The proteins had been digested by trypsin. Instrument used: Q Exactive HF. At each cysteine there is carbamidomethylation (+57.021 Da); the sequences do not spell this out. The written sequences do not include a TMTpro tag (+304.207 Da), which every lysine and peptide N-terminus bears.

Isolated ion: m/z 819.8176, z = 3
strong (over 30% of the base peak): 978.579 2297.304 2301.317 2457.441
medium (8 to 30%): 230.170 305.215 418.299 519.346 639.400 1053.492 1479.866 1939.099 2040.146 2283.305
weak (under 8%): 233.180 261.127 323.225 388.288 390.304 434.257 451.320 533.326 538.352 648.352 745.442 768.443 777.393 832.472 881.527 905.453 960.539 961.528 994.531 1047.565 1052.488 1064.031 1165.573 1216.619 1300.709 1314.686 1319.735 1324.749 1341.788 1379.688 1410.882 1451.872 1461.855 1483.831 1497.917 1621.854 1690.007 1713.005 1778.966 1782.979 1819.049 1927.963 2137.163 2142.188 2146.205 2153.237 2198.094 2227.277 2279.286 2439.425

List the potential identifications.
LTPESQSKPLETSK
Estimated confidence: confident

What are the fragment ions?
tag ion at 305.215, a1 at 390.304, b1 at 418.299, y1 at 451.320, b2 at 519.346, y2 at 538.352, y3 at 639.400, b4 at 745.442, y4 at 768.443, b5 at 832.472, y5 at 881.527, b6 at 960.539, int. PESQSK at 961.528, y6 at 978.579, b7 at 1047.565, y7 at 1410.882, a8 at 1451.872, b8-18 at 1461.855, b8 at 1479.866, y8 at 1497.917, b10 at 1690.007, y10 at 1713.005, b11 at 1819.049, y12 at 1939.099, y13 at 2040.146, precursor at 2457.441

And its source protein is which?
Synaptojanin-1 (Synj1, Q62910), residues 1216 to 1229.

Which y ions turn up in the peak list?
y1, y2, y3, y4, y5, y6, y7, y8, y10, y12 and y13.

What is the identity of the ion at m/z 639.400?
m/z 639.400 is assigned as y3, that is, the last 3 residues (TSK), charge 1+.

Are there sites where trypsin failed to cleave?
No missed cleavages.